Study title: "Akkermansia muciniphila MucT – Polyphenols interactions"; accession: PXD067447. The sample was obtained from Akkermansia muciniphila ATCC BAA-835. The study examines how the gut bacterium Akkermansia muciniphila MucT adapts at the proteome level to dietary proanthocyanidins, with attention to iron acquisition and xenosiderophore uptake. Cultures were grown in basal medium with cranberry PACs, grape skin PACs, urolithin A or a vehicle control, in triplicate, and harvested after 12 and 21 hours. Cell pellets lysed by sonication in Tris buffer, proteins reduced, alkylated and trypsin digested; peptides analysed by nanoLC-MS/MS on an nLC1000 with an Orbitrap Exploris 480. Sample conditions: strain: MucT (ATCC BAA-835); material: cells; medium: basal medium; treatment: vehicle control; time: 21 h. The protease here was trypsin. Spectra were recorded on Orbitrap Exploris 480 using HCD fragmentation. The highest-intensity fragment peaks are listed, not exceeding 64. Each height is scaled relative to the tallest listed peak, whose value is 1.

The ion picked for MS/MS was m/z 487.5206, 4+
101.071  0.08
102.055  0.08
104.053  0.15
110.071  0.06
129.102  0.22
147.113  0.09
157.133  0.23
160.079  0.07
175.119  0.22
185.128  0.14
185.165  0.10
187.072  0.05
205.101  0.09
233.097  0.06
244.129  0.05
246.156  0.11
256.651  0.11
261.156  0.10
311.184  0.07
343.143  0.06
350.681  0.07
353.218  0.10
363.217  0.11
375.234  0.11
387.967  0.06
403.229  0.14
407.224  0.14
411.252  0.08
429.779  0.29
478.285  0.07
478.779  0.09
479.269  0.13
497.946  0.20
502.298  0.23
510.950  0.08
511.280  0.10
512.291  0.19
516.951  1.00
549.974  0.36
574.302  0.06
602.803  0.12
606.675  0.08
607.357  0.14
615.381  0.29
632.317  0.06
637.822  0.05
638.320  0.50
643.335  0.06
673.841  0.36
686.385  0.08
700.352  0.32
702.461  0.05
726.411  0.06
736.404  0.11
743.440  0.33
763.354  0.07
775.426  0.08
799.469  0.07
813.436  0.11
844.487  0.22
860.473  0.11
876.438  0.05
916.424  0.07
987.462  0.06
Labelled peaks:
175.12 y1 +R
375.23 y3 +SL
512.29 y4 +H
256.65 y4^2+
643.34 y5 +M
700.35 y6 +G
350.68 y6^2+
813.44 y7 +I
407.22 y7^2+
497.95 y13^3+
516.95 y14^3+ +G
549.97 y15^3+ +V
606.68 y17^3+ +GL
187.07 b2 +EG
479.27 b14^3+
860.47 b9-NH3
102.06 a1
311.18 int(GPR)
104.05 imm(M)
110.07 imm(H)
Peptide candidates:
#1 EGLVGPRPAKEIGMHSLR [confident, 99%]
Elemental formula: C84H143N27O24S; Explained intensity: 39%; Organism: Akkermansia muciniphila; Neutral mass: 1946.053 Da; Order taken from the database: P6-E11, S16-L17